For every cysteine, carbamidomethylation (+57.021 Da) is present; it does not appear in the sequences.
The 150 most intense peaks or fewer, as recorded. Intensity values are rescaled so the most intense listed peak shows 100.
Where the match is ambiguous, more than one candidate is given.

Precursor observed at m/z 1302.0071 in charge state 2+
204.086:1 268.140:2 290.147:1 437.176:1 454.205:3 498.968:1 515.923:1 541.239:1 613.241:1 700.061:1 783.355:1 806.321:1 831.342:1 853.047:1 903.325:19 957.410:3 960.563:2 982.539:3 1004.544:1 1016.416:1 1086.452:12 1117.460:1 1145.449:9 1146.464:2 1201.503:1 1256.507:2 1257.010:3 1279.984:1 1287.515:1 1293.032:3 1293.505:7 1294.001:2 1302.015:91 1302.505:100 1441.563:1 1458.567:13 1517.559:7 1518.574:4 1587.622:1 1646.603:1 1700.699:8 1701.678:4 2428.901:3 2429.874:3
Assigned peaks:
  290.147 y2 +DR
  613.241 y4 +YC
  783.355 y6 +GL
  957.410 y8 +SS
  1086.452 y9 +E
  1458.567 y12 +PCD
  1587.622 y13 +E
  1700.699 y14 +L
  268.140 b2 +[Gln->pyro-Glu]-QR
  454.205 b4 +GE
  541.239 b5 +S
  903.325 b8 +CSD
  1016.416 b9 +L
  1145.449 b10 +E
  1517.559 b13 +PCD
  1646.603 b14 +E
  2428.901 b21
  437.176 b4-NH3
  1117.460 a10
  1293.505 precursor-NH3 2+
  1302.015 precursor 2+
  1294.001 precursor-NH3 2+ isotope
  1518.574 b13 isotope
Assignment: [Gln->pyro-Glu]-QRGESCSDLEPCDESSGLYCDR - 0.99
Elemental formula: C101H155N31O44S3 | Mass error: -0.4 ppm | Matched intensity: 59% | Bonds covered: 12 of 21 | Organism: Homo sapiens | Neutral mass: 2602.000 Da

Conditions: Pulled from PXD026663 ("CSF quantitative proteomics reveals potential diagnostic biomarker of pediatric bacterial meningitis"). Sample organism: Homo sapiens. Experimental condition: material: cerebrospinal fluid. Enzyme used for proteolysis: trypsin. Tandem mass spectra were obtained on Q Exactive. Multiply charged fragments may be listed at their singly charged m/z, since the data were charge-deconvoluted.